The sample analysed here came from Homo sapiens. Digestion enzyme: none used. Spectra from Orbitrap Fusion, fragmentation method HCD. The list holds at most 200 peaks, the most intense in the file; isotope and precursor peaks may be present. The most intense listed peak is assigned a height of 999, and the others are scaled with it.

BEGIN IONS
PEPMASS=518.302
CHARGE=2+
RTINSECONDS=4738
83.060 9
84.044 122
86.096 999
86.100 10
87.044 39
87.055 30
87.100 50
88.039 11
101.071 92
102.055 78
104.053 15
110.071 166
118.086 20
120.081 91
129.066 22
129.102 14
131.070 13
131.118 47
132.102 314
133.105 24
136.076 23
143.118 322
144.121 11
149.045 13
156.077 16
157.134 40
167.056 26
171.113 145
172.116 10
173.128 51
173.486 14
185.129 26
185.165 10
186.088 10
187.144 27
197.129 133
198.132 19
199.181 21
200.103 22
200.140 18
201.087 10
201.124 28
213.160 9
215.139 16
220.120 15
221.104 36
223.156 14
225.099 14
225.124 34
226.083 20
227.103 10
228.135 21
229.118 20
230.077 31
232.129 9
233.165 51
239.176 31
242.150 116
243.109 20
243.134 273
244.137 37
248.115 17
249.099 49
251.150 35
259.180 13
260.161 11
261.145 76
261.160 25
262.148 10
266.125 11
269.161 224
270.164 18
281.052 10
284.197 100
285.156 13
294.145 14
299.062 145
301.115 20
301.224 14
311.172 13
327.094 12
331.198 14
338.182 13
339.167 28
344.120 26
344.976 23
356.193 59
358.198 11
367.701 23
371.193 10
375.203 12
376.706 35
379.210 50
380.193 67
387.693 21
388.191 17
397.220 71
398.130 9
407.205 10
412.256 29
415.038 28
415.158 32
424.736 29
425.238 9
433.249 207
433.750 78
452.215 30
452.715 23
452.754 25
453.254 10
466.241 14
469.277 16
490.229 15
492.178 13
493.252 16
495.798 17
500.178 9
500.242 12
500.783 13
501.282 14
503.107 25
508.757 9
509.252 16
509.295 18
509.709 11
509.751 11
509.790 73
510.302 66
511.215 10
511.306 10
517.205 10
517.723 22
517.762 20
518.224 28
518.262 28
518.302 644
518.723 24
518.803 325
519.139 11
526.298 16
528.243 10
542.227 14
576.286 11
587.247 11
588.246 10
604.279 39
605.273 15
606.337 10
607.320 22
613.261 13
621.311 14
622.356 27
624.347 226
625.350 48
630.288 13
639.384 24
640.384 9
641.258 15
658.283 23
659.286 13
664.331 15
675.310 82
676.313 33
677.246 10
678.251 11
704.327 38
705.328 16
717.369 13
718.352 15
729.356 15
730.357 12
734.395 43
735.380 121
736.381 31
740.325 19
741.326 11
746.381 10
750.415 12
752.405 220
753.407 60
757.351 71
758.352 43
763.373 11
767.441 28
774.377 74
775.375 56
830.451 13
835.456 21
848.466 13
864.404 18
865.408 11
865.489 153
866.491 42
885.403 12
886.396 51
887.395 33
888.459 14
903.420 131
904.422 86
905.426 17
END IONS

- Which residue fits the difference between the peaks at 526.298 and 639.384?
  Gap 113.086: leucine or isoleucine (L/I), residue mass 113.084.

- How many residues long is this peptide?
  9 residues long.

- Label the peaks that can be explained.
  84.044 → imm Q-NH3
86.096 → imm L/I
87.055 → imm N
101.071 → imm Q
110.071 → imm H
132.102 → y_1
133.105 → y_1 iso1
143.118 → a_2
144.121 → a_2 iso1
171.113 → b_2
172.116 → b_2 iso1
200.140 → NL-CO internal
228.135 → NL internal
242.150 → LQ internal
243.109 → QN internal
251.150 → y_2-H2O
266.125 → QH internal
269.161 → y_2
270.164 → y_2 iso1
284.197 → b_3
356.193 → LQN internal
376.706 → y_6 2+
379.210 → y_3-H2O
380.193 → y_3-NH3
397.220 → y_3
412.256 → b_4
424.736 → y_7-NH3 2+
425.238 → y_7-NH3 2+ iso1
433.249 → y_7 2+
433.750 → y_7 2+ iso1
452.754 → b_8 2+
453.254 → b_8 2+ iso1
469.277 → LLQN internal
493.252 → NLQH internal
509.295 → precursor-H2O 2+
509.790 → precursor-NH3 2+
510.302 → y_4
511.306 → y_4 iso1
518.302 → precursor 2+
518.803 → precursor 2+ iso1
526.298 → b_5
607.320 → y_5-NH3
622.356 → b_6-NH3
624.347 → y_5
625.350 → y_5 iso1
639.384 → b_6
640.384 → b_6 iso1
735.380 → y_6-NH3
736.381 → y_6-NH3 iso1
750.415 → b_7-NH3
752.405 → y_6
753.407 → y_6 iso1
767.441 → b_7
848.466 → y_7-NH3
865.489 → y_7
866.491 → y_7 iso1

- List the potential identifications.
  GLLQNLQHL (99%)
Looks chimeric with: FLNDNAVEI (2+), giving y_2 261.145, b_2 261.160, b_3 375.203, b_4 490.229, b_6 675.310, b_7 774.377, b_8 903.420